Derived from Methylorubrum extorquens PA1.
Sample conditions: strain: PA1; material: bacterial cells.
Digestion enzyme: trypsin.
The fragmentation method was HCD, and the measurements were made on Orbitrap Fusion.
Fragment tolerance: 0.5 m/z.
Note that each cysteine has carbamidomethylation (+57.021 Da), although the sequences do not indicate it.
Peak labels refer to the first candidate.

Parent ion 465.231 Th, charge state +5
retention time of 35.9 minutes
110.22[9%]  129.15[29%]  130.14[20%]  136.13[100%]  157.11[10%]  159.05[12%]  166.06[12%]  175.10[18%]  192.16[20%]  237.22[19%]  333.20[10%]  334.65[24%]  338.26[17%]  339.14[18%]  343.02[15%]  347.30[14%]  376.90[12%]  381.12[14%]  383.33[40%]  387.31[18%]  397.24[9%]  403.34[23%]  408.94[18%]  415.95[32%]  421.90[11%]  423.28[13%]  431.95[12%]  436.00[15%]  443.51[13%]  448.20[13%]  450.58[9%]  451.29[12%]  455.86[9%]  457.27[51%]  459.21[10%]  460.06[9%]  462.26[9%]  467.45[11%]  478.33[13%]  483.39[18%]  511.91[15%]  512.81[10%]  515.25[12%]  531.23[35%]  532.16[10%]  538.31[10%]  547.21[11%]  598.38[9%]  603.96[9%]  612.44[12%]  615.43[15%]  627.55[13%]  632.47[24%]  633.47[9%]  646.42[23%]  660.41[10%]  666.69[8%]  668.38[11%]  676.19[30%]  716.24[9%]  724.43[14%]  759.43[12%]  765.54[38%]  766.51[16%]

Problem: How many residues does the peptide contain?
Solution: It has 21 residues.

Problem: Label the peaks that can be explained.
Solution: 175.10 = y1 +R | 531.23 = y5 | 668.38 = y6 +H | 765.54 = y7 +P | 383.33 = y7(2+) | 603.96 = y11(2+) | 632.47 = y12(2+) +G | 724.43 = y14(2+) +PS | 157.11 = y1-H2O | 110.22 = imm(H) | 136.13 = imm(Y) | 159.05 = imm(W) | 532.16 = y5 13C | 766.51 = y7 13C

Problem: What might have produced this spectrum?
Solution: YTVHWTSPSGPSKEPHDLGAR - high, 99%

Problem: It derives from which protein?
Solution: Uncharacterized protein (BK022_04890, A0A1S1P8R9), residues 16 to 36 (other genes whose proteins hold it: 1).

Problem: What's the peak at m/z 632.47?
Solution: m/z 632.47 is y12(2+): the last 12 residues (GPSKEPHDLGAR), charge 2+.